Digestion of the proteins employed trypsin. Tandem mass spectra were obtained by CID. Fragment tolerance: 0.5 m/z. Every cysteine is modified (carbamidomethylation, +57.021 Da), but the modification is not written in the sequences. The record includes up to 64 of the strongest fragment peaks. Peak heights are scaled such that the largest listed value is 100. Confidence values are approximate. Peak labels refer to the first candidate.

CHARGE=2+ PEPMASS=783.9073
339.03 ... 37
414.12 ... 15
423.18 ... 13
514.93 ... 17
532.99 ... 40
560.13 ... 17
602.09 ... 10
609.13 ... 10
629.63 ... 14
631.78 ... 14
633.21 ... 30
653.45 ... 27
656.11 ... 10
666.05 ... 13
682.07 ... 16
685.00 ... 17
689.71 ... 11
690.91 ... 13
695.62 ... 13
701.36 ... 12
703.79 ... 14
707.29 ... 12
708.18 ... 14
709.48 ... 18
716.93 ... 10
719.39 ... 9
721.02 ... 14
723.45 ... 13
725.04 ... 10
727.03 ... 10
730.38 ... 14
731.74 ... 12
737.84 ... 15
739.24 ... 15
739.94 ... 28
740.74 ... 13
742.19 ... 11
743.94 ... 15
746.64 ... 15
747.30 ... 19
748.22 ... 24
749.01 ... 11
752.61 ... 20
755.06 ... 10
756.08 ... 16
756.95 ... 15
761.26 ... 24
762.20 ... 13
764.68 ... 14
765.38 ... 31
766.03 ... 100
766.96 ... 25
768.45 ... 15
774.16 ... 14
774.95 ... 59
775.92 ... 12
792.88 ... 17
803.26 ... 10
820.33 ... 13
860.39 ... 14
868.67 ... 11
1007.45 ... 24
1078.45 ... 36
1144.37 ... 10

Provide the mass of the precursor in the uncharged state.
The value is 1565.800 Da, the product of (m/z − 1.00728) and 2.

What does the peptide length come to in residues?
Residues: 13.

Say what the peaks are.
423.18,y3
633.21,y5
747.30,y6
860.39,y7
1007.45,y8
1078.45,y9
653.45,y11^2
727.03,y12^2
560.13,b5
707.29,b6
820.33,b7
803.26,b7-NH3
774.95,prec-H2O^2

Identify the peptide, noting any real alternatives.
#1 NFNLAM[+15.9949]INPIFTR (prob. 0.99)

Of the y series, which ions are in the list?
y3, y5, y6, y7, y8, y9, y11 and y12.